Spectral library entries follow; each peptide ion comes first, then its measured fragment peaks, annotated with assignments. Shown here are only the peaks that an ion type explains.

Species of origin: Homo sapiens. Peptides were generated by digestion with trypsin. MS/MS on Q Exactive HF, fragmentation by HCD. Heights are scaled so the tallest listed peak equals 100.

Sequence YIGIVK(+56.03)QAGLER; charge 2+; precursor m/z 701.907
136.076: 55 imm(Y); 143.118: 12 IG-CO internal; 171.114: 7 IG internal; 175.120: 17 y1; 249.160: 91 a2
256.202: 2 VK(+56.03)-CO internal; 270.184: 6 GIV internal; 277.156: 30 b2; 284.198: 12 VK(+56.03) internal; 287.133: 2 y2-NH3
304.163: 5 y2; 313.189: 4 K(+56.03)Q internal; 334.177: 53 b3; 383.267: 2 IGIV internal; 412.260: 2 VK(+56.03)Q internal
417.248: 3 y3; 419.268: 18 a4; 429.243: 7 y7²⁺; 447.259: 7 b4; 454.306: 3 GIVK(+56.03) internal
474.268: 17 y4; 478.781: 7 y8²⁺; 545.304: 23 y5; 620.379: 2 y11²⁺; 655.350: 4 y6-H2O
656.342: 6 y6-NH3; 673.365: 44 y6; 857.486: 64 y7; 956.555: 82 y8; 968.558: 5 b9-H2O
1069.641: 9 y9; 1109.638: 2 y10-NH3; 1126.661: 100 y10; 1239.752: 2 y11
Estimated confidence: probable

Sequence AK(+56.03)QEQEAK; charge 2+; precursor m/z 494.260
84.045: 15 imm(E-H2O); 84.082: 88 imm(K-NH3); 101.072: 44 imm(Q); 102.056: 4 imm(E); 129.103: 37 y1-H2O
130.087: 11 y1-NH3; 147.113: 35 y1; 200.141: 6 y2-H2O; 218.150: 34 y2; 239.139: 36 b2-NH3
256.166: 73 b2; 329.185: 8 y3-H2O; 384.226: 8 b3; 450.230: 6 y7-NH3²⁺; 458.224: 10 y4-NH3
458.740: 30 y7²⁺; 485.751: 4 precursor-NH3²⁺; 515.211: 4 QEQE internal; 586.279: 9 y5-H2O; 604.294: 34 y5
714.345: 27 y6-H2O; 715.329: 60 y6-NH3; 732.353: 100 y6
Estimated confidence: probable

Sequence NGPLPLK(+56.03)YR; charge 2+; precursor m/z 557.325
86.097: 8 imm(L/I); 87.057: 1 a1; 127.088: 3 GP-CO internal; 144.078: 4 a2; 155.082: 8 GP internal
172.072: 4 b2; 175.120: 8 y1; 183.150: 18 PL-CO internal; 211.145: 8 PL internal; 251.114: 3 b3-H2O
252.099: 13 b3-NH3; 268.167: 3 GPL internal; 269.125: 21 b3; 338.185: 4 y2; 354.215: 5 a4
364.199: 2 b4-H2O; 365.186: 1 b4-NH3; 366.725: 26 y5²⁺; 382.209: 1 b4; 395.267: 3 PLK(+56.03) internal
471.795: 2 y7²⁺; 522.306: 5 y3; 548.317: 1 precursor-H2O²⁺; 635.391: 5 y4; 715.419: 3 y5-NH3
732.442: 100 y5; 845.524: 7 y6; 942.581: 8 y7
Estimated confidence: probable

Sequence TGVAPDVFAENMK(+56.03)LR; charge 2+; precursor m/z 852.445
120.081: 2 imm(F); 131.082: 2 a2; 141.102: 2 AP-CO internal; 158.093: 2 y1-NH3; 159.077: 13 b2
169.099: 2 AP internal; 175.120: 13 y1; 185.092: 5 PD-CO internal; 187.107: 2 DV-CO internal; 213.088: 32 PD internal
215.103: 2 DV internal; 228.135: 2 GVA internal; 230.150: 3 a3; 240.135: 4 b3-H2O; 258.146: 66 b3
284.124: 12 APD internal; 288.204: 5 y2; 301.189: 4 a4; 311.172: 4 b4-H2O; 312.156: 26 PDV internal
329.182: 13 b4; 383.194: 6 VAPD internal; 459.226: 5 PDVF internal; 472.326: 6 y3; 530.264: 6 PDVFA internal
603.367: 8 y4; 612.340: 3 a7; 640.333: 3 b7; 679.849: 2 y11-NH3²⁺; 688.360: 13 y11²⁺
717.406: 16 y5; 723.872: 8 y12²⁺; 846.453: 26 y6; 917.492: 49 y7; 1064.558: 70 y8
1163.628: 27 y9; 1278.654: 14 y10; 1358.672: 5 y11-NH3; 1375.710: 100 y11; 1446.741: 13 y12
Estimated confidence: probable